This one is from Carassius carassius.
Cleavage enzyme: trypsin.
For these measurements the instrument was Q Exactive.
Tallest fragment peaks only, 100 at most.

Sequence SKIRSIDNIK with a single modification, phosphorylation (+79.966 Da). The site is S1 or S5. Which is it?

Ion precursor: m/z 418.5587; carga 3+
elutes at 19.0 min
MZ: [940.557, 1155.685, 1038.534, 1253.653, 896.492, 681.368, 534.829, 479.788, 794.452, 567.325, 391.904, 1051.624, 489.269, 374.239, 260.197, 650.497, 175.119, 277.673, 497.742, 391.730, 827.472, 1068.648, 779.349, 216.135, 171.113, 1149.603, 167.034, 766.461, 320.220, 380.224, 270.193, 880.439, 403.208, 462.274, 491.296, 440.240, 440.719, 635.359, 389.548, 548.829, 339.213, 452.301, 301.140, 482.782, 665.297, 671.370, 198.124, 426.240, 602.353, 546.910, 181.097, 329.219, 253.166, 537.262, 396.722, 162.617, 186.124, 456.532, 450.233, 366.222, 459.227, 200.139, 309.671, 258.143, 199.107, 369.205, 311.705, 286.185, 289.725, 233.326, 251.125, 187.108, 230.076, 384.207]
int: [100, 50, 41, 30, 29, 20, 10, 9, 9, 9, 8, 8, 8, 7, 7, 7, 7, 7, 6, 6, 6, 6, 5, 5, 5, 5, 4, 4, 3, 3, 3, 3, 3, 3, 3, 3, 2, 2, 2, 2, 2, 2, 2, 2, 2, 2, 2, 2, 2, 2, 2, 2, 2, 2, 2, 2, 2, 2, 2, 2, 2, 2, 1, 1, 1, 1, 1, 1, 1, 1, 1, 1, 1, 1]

The peptide is SKIRS(ph)IDNIK; the site is S5. The ions b2 at 216.135, b3 at 329.219 and y8 at 1038.534 fit S5 and not S1.

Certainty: 0.99
Marked peaks: [(260.197, "y2"), (374.239, "y3"), (489.269, "y4"), (602.353, "y5"), (1038.534, "y8"), (389.548, "y9+++"), (216.135, "b2"), (329.219, "b3"), (880.439, "b7"), (440.719, "b7++"), (497.742, "b8++"), (671.370, "y6-H3PO4"), (827.472, "y7-H3PO4"), (940.557, "y8-H3PO4"), (1068.648, "y9-H3PO4"), (1149.603, "y9-NH3"), (534.829, "y9-H3PO4++"), (198.124, "b2-H2O"), (199.107, "b2-NH3"), (277.673, "b5-H3PO4++"), (391.730, "b7-H3PO4++"), (896.492, "b8-H3PO4"), (230.076, "int DN"), (270.193, "int IR")]